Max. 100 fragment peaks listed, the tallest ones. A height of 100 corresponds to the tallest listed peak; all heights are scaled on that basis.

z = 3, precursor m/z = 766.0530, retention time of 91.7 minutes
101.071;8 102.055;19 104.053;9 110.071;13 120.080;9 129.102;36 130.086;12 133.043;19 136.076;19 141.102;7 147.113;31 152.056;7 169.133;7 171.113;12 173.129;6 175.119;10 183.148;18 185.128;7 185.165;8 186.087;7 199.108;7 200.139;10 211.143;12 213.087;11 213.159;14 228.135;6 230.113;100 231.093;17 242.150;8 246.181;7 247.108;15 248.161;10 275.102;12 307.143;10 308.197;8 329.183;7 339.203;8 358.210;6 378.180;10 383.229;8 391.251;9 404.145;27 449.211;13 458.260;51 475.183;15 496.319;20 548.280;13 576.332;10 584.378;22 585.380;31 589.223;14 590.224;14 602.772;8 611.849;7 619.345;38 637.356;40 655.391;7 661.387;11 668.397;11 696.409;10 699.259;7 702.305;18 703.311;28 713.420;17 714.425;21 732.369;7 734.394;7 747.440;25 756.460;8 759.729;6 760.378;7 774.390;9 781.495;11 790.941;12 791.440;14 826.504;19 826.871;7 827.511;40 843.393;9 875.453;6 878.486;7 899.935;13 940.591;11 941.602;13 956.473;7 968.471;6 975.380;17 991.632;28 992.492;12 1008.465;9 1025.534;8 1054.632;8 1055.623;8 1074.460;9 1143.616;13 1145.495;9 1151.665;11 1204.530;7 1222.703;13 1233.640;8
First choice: C[Pyro-carbamidomethyl]KGC[Carbamidomethyl]NLC[Carbamidomethyl]VVAC[Carbamidomethyl]PLHVIALTK - more likely than not
Precursor neutral mass: 2295.137 Da
Peak assignments: 129.102 is y1-H2O | 147.113 is y1 | 991.632 is y9 | 496.319 is y9^2 | 133.043 is imm C(cam) | 975.380 is b8 | 791.440 is y14^2+i | 110.071 is imm H | 1222.703 is y11 | 130.086 is y1-NH3 | 790.941 is y14^2 | 661.387 is y12^2 | 781.495 is y7 | 1151.665 is y10 | 248.161 is y2 | 576.332 is y10^2 | 391.251 is y7^2 | 1074.460 is b9 | 1145.495 is b10 | 826.871 is b14^2 | 611.849 is y11^2 | 760.378 is prec-NH3^3 | 699.259 is b6-NH3 | 968.471 is b17^2

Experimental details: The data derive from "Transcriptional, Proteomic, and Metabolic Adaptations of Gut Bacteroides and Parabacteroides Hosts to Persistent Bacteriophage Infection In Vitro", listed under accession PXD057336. Digestion protease: trypsin. The measurements used Orbitrap Exploris 480 as the mass spectrometer and HCD for fragmentation.